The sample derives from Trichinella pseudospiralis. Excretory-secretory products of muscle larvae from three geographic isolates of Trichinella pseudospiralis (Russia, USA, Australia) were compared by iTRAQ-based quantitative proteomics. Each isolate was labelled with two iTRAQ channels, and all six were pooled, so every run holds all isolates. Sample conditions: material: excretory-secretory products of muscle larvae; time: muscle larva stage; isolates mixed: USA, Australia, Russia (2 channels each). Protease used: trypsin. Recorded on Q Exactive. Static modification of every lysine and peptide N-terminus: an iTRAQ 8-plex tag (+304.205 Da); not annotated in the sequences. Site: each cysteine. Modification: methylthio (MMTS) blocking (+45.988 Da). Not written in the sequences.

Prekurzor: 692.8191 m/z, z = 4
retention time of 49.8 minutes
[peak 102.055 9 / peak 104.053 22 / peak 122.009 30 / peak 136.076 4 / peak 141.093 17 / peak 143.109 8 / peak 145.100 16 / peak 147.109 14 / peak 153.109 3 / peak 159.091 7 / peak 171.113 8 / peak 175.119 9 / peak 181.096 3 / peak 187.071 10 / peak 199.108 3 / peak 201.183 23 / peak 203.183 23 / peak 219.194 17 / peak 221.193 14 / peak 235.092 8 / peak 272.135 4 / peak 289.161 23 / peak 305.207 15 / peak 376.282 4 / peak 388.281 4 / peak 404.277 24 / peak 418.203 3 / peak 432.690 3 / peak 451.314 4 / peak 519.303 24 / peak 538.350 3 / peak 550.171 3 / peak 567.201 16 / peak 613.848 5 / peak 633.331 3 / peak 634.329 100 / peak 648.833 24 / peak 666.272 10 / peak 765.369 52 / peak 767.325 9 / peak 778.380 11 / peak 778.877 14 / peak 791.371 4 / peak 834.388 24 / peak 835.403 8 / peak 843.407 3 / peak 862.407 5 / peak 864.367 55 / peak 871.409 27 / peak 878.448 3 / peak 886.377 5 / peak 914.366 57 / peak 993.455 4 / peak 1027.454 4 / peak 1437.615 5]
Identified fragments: y(1) at 175.119, y(2) at 289.161, y(3) at 418.203, y(4) at 567.201, y(5) at 666.272, y(6) at 767.325, y(7) at 864.367, y(7)^2 at 432.690, y(8)^2 at 648.833, y(11)^2 at 778.380, y(13)^2 at 871.409, b(1) at 404.277, b(2) at 519.303, b(3) at 634.329, b(4) at 765.369, b(5) at 914.366, b(6) at 1027.454, y(2)-NH3 at 272.135, y(4)-NH3 at 550.171, y(12)-NH3^2 at 834.388, y(13)-H2O^2 at 862.407, y(15)-H2O^2 at 993.455, a(1) at 376.282, a(5) at 886.377, int. IG at 171.113, int. PT-H2O at 181.096, int. GE at 187.071, int. PT at 199.108, imm. E at 102.055, imm. M at 104.053, y(11)^2 iso1 at 778.877
Peptide candidates:
* VDDMCIGEGSDKPTVCENR (confidence 99%)
Molecular formula: C97[13C]14H186N30[15N]2O39S5
Calculated mass: 2767.2569 Da
Backbone bonds with an ion: 15 of 18
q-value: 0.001
Source protein: GLIPR1-like protein 1 (GLIPR1L1, A0A0V0YLN9)
Residues: 339-357
Protein's organism: Trichinella pseudospiralis
Neutral mass: 2767.247 Da